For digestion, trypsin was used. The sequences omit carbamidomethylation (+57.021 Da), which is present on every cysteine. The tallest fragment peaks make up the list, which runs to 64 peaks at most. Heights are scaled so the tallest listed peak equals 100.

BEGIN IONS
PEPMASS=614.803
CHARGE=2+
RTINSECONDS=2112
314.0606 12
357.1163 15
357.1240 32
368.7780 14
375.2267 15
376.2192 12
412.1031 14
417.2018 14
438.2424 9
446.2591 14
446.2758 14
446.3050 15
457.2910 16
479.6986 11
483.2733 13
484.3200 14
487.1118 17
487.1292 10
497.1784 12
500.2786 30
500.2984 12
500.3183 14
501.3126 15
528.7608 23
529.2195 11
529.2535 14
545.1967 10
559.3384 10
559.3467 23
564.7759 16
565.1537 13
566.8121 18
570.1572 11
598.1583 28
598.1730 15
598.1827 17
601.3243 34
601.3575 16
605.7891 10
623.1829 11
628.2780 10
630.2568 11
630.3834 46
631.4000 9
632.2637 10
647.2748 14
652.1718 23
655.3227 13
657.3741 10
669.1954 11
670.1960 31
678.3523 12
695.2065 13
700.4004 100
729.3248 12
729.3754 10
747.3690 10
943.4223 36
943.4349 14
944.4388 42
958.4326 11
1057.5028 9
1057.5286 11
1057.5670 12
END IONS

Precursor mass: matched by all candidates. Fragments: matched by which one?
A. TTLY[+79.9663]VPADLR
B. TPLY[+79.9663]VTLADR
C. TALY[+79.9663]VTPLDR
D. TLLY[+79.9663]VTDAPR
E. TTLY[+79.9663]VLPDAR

It is C, TALY[+79.9663]VTPLDR.

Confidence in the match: 99%
Ion assignments:
500.2786	y4
528.7608	y8++
601.3243	y5
605.7891	p-H2O++
628.2780	b5
700.4004	y6
729.3248	b6
943.4223	y7